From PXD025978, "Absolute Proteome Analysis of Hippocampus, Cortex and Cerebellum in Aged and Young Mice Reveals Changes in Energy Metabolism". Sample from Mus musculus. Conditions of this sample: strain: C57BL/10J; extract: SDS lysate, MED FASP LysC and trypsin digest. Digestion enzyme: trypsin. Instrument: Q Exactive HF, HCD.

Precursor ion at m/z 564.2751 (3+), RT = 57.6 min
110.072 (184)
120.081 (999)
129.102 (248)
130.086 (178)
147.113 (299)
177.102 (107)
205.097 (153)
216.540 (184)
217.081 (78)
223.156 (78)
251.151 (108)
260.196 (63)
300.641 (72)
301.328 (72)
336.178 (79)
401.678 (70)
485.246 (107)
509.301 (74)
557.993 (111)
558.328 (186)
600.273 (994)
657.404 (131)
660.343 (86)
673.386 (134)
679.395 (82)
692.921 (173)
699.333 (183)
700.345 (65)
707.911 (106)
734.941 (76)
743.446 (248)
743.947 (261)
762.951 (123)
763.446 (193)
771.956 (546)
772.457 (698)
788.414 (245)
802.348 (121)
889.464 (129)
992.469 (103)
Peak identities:
| m/z | ion |
|---|---|
| 129.102 | y1-18 |
| 130.086 | y1-17 |
| 147.113 | y1 |
| 177.102 | b3-18^2+ |
| 260.196 | y2 |
| 300.641 | b5^2+ |
| 401.678 | b7^2+ |
| 485.246 | b4 |
| 600.273 | b5 |
| 673.386 | y6 |
| 788.414 | y7 |
| 802.348 | b7 |
| 889.464 | y8 |
| 992.469 | y9 |
Likeliest peptide: DRVNDVCTN[Deamidated]GQDLIK
Certainty: very strong
Could also be: none
Precursor error: +2.5 ppm
Explained intensity: 35%
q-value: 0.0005
Order not shown by the fragments: D1-N4, G10-L13